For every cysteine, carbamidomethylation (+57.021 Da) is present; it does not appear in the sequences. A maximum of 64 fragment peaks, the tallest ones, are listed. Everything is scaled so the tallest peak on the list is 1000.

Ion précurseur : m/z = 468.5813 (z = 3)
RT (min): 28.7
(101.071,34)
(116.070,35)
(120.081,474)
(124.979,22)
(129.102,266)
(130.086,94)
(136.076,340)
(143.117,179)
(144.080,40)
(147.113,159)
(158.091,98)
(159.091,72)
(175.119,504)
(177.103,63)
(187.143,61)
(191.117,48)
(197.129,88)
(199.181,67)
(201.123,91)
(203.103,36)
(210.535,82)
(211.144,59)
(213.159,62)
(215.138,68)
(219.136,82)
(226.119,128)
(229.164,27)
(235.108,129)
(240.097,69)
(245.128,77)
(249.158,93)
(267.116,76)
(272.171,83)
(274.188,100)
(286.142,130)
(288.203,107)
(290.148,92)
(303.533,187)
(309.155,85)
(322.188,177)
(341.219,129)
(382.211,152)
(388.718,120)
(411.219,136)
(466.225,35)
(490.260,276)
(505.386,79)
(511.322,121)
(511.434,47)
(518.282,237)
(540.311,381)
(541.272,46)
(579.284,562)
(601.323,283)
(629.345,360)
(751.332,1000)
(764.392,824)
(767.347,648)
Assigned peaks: 175.12 y1 +R, 579.28 y4 +FQE, 290.15 y4++, 751.33 y6 +GD, 213.16 b2 +VI, 341.22 b3 +Q, 540.31 b5 +QA, 158.09 y1-NH3, 101.07 imm. Q, 120.08 imm. F
Interpretation: VIQQALGDFQER
Confidence: high
Elemental formula: C61H98N18O20
Calculated monoisotopic mass: 1402.7205 Da
Mass error: +1.1 ppm
Explained intensity: 33%
Backbone bonds with an ion: 6 of 11
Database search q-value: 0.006
Measured neutral mass: 1402.722 Da
Residues the ladder does not order: V1-I2, Q4-A5, G7-D8, F9-E11

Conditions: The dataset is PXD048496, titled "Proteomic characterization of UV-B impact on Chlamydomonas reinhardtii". The sample was obtained from Chlamydomonas reinhardtii. The proteins underwent trypsin digestion. The mass spectrometer was Q Exactive HF.